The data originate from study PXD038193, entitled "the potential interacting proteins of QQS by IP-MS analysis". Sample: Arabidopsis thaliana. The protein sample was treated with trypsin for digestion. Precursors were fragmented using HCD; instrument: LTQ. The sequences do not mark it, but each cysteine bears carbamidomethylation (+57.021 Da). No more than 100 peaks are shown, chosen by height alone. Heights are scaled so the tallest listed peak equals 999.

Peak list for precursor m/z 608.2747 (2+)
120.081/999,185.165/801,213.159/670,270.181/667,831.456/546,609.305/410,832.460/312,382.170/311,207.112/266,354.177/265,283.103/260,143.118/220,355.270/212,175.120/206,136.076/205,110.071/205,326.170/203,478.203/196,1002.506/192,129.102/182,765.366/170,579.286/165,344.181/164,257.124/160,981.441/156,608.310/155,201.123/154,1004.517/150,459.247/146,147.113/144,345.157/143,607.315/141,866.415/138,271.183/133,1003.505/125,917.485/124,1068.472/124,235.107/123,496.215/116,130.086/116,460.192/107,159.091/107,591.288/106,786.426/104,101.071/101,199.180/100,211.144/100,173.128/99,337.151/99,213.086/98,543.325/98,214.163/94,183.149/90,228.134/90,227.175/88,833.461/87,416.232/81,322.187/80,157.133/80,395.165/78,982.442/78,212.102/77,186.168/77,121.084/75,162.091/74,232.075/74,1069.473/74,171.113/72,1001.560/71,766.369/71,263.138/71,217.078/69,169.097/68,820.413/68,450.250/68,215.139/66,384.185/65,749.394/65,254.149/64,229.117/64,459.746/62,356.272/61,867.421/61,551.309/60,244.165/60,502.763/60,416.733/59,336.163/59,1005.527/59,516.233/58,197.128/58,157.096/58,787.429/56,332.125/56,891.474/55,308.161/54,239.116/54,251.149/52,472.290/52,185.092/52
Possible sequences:
1. FSDTWEQFR, firm
Chemical formula: C56H74N14O17 | Calculated monoisotopic mass: 1214.5356 Da | Explained intensity: 21% | Cleavages seen: 8 of 8 | Measured neutral mass: 1214.535 Da | Termini: one end was not made by the enzyme | Order not fixed by the main ion series: none
Assigned peaks: 101.07 = immonium Q, 120.08 = immonium F, 121.08 = immonium F isotope, 159.09 = immonium W, 175.12 = y1, 207.11 = a2, 235.11 = b2, 322.19 = y2, 332.13 = b3-H2O, 450.25 = y3, 579.29 = y4, 765.37 = y5, 766.37 = y5 isotope, 866.42 = y6, 867.42 = y6 isotope, 981.44 = y7, 982.44 = y7 isotope, 1068.47 = y8, 1069.47 = y8 isotope